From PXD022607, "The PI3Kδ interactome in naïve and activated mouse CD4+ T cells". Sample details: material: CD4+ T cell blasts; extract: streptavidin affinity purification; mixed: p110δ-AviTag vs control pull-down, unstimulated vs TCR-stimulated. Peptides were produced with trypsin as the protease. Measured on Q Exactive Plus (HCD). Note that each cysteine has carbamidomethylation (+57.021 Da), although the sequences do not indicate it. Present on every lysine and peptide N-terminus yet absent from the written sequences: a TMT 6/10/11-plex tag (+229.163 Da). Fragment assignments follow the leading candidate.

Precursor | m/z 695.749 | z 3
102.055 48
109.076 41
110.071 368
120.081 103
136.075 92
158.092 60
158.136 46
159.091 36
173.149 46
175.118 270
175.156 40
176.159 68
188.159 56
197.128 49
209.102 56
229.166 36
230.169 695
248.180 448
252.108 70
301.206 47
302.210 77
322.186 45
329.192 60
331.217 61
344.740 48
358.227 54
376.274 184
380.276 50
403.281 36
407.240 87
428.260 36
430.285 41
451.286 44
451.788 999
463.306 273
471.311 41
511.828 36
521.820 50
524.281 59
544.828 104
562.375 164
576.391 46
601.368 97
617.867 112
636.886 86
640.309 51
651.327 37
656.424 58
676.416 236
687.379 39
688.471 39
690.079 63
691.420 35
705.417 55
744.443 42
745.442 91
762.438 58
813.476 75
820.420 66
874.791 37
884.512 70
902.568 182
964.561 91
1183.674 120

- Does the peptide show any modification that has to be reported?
  Yes. Mods: deamidation on N4.

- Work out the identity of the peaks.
    110.071 immonium H
  159.091 immonium W
  209.102 int AH
  230.169 tag ion
  252.108 int HN
  322.186 int LAH
  331.217 b1
  344.740 b2(2+)
  376.274 y1
  407.240 y5(2+)
  451.788 b4(2+)
  463.306 y2
  544.828 b5(2+)
  562.375 y3
  601.368 b6(2+)
  636.886 b7(2+)
  676.416 y4
  688.471 b2
  690.079 precursor-NH3(3+)
  705.417 b8(2+)
  762.438 b9(2+)
  813.476 y5
  884.512 y6
  902.568 b4
  1183.674 y8

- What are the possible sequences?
  TKVN[Deamidated]WLAHNVSK (99%)

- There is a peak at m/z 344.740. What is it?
  The signal at m/z 344.740 is annotated b2(2+): the first 2 residues (TK), charge 2+.

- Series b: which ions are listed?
  b1, b2, b4, b5, b6, b7, b8 and b9.

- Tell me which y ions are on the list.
  y1, y2, y3, y4, y5, y6 and y8.